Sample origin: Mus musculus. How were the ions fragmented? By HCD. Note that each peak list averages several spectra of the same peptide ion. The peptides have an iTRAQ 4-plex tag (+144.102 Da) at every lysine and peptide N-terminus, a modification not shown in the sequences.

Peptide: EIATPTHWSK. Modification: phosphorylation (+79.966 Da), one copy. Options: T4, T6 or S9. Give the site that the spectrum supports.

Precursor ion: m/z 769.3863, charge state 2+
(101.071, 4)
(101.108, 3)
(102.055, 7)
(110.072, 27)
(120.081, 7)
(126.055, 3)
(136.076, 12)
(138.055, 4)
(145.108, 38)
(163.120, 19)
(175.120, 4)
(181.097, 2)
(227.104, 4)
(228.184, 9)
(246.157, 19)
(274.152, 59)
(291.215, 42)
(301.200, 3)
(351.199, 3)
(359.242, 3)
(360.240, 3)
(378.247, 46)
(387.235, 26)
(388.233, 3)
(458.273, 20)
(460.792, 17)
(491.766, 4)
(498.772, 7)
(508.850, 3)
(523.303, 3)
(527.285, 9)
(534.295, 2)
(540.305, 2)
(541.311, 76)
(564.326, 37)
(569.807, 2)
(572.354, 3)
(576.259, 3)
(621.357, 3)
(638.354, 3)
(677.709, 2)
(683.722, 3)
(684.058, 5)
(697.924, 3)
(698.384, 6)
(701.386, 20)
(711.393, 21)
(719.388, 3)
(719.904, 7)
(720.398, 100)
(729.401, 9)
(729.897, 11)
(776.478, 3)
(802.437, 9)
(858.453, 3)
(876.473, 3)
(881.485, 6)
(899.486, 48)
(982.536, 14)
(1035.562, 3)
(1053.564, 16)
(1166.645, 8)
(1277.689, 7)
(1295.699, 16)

Agreement with y5 at 802.437 and y6 at 899.486 is found for T4 but not for T6. Looking at y2 at 378.247, y3 at 564.326 and y6 at 899.486, the match is with T4, not with S9. Result: site T4, EIAT[+79.9663]PTHWSK.

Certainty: 99%
Interpreted peaks: 291.215 -> y1 +K; 378.247 -> y2 +S; 564.326 -> y3 +W; 701.386 -> y4 +H; 802.437 -> y5 +T; 899.486 -> y6 +P; 274.152 -> b1 +E; 387.235 -> b2 +I; 458.273 -> b3 +A; 360.240 -> y2-H2O; 491.766 -> y7-H3PO4++; 1053.564 -> y8-H3PO4; 527.285 -> y8-H3PO4++; 1166.645 -> y9-H3PO4; 541.311 -> b4-H3PO4; 876.473 -> b7-H3PO4; 246.157 -> a1; 359.242 -> a2; 720.398 -> p-H3PO4++; 102.055 -> immonium E; 110.072 -> immonium H; 145.108 -> intact tag; 388.233 -> b2 iso1